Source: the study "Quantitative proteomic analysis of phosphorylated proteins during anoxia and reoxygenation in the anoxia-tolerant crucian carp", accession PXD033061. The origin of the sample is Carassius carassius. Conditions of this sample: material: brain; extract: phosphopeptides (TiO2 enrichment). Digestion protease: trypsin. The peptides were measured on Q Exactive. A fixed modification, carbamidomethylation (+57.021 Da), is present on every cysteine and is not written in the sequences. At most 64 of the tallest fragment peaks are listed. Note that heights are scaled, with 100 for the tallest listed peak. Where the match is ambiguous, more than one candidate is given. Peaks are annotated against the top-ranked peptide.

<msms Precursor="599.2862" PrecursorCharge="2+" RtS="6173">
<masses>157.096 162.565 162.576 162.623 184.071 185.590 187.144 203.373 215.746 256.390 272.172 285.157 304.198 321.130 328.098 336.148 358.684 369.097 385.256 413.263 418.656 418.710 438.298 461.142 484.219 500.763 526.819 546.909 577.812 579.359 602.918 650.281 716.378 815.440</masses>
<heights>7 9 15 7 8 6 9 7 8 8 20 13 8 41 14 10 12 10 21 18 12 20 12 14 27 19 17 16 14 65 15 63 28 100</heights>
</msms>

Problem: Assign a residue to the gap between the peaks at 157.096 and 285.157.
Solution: Gap 128.061: glutamine (Q), residue mass 128.059.

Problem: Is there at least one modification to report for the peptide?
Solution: Yes. The peptide carries the following: phosphorylation on S5.

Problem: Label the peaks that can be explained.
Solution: b2 157.096 | y2 272.172 | b3 285.157 | y6-98(2+) 358.684 | y3 385.256 | y9-98(2+) 500.763 | y6-98 716.378 | y7-98 815.440

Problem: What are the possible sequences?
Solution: VGQVS[Phospho]FDLPR, 0.99

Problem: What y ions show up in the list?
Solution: y2 and y3.

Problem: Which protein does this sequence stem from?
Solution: AFG3-like protein 2 (LOC113045853, A0A6P6JR55, Carassius auratus), residues 664 to 673 (not unique: other genes encoding it, 3).

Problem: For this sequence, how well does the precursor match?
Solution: Error -1.0 ppm vs. calculated m/z 599.2868.

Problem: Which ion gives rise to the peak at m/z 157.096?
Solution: m/z 157.096 is identified as b2, representing the first 2 residues (VG), charge 1+.